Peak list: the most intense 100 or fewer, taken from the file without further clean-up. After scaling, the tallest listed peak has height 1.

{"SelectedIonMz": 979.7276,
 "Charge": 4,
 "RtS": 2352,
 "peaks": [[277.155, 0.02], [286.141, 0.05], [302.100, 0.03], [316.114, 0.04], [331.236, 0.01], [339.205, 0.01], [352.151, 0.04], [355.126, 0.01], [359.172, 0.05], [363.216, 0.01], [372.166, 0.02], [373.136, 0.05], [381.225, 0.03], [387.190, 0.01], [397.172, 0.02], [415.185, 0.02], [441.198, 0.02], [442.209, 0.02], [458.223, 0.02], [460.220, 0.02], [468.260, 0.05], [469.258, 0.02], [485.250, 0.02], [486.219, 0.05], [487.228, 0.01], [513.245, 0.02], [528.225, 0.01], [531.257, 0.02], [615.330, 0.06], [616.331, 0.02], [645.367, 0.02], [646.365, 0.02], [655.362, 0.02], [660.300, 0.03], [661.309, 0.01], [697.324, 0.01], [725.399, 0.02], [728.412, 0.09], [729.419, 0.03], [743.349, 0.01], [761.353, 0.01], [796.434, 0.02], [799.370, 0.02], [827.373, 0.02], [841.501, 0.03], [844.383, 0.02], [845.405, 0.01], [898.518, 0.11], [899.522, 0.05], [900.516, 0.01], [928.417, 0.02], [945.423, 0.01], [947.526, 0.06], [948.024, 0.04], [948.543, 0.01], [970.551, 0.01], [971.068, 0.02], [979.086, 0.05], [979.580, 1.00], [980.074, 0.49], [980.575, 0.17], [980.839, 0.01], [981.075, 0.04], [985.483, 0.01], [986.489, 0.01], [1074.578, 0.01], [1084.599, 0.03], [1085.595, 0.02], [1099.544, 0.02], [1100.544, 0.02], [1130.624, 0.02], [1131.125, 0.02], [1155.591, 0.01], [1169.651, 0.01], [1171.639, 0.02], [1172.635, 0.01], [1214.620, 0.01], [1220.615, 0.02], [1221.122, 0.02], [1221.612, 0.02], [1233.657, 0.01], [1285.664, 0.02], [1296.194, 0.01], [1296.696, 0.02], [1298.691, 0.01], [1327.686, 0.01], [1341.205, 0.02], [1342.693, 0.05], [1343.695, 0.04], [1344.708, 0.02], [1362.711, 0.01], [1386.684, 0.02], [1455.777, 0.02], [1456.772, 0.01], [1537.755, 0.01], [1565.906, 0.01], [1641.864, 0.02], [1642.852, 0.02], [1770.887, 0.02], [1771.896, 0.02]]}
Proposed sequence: LGDEAPNFTAETTEGTINFHEWLGNSWGILFSHPK
Assignment confidence: 99%
Mods: none
Precursor mass error: +7.0 ppm
Intensity explained: 35%
Bond coverage: 20 of 34
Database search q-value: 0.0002
From protein: Peroxiredoxin (bcp3, A0A0K2GCR5)
Protein's organism: Nitrospira moscoviensis
Order taken from the database: L1-D3, P6-N7, A10-E14, G15-H20, H33-K35
Ions assigned: 286.141 -> b3, 302.100 -> internal-GDE, 316.114 -> internal-DEA, 359.172 -> internal-PNF, 363.216 -> y3-H2O, 372.166 -> internal-FSH, 373.136 -> internal-GDEA, 381.225 -> y3, 387.190 -> a4, 397.172 -> b4-H2O, 415.185 -> b4, 458.223 -> a5, 460.220 -> internal-PNFT, 468.260 -> y4, 485.250 -> internal-LFSH, 486.219 -> b5, 528.225 -> internal-NFHE, 531.257 -> internal-PNFTA, 615.330 -> y5, 616.331 -> y5 M+1, 660.300 -> internal-PNFTAE, 661.309 -> internal-PNFTAE M+1, 697.324 -> b7, 728.412 -> y6, 729.419 -> y6 M+1, 827.373 -> b8-NH3, 841.501 -> y7, 844.383 -> b8, 898.518 -> y8, 899.522 -> y8 M+1, 928.417 -> b9-NH3, 945.423 -> b9, 1084.599 -> y9, 1085.595 -> y9 M+1, 1171.639 -> y10, 1172.635 -> y10 M+1, 1220.615 -> y21++, 1221.122 -> y21++ M+1, 1285.664 -> y11, 1342.693 -> y12, 1343.695 -> y12 M+1, 1344.708 -> y12 M+2, 1455.777 -> y13, 1456.772 -> y13 M+1, 1641.864 -> y14, 1770.887 -> y15, 1771.896 -> y15 M+1

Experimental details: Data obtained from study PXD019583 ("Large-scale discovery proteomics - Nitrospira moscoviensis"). The specimen is from Nitrospira moscoviensis. Recorded for this sample: strain: M-1; genome: NZ_CP011801.1; material: cells; medium: NOB mineral salts medium with nitrite; setting: membrane bioreactor, steady state; extract: membrane protein fraction (DDM solubilised). The proteins were cleaved with trypsin. For these measurements the instrument was Q Exactive.